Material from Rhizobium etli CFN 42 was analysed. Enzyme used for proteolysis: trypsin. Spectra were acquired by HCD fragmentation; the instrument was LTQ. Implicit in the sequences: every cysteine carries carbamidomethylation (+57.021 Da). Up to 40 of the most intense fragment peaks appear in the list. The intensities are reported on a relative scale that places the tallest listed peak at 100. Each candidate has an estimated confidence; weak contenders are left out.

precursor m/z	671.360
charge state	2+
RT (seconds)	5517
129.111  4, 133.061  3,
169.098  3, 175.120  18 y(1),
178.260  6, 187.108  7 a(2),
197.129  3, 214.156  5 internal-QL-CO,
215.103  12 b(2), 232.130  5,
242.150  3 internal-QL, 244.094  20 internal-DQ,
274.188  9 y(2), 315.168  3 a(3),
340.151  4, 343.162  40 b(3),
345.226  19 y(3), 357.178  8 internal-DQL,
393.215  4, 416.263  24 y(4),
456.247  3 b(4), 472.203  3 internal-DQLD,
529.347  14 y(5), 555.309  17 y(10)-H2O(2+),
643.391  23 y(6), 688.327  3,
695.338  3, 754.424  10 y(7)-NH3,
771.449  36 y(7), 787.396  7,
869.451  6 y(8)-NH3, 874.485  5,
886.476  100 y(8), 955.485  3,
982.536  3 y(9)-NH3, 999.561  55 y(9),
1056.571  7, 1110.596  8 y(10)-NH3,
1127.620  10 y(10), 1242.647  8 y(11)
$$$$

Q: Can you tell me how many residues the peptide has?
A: Its length is 12 residues.

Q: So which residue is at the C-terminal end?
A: Arginine [R].

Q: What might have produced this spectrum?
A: VDQLDQNLAAVR (near certain)

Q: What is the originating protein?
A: Probable oxidoreductase protein (RHE_CH00818, Q2KC07), residues 296 to 307.

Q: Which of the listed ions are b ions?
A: b2, b3 and b4.

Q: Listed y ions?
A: y1, y2, y3, y4, y5, y6, y7, y8, y9, y10 and y11.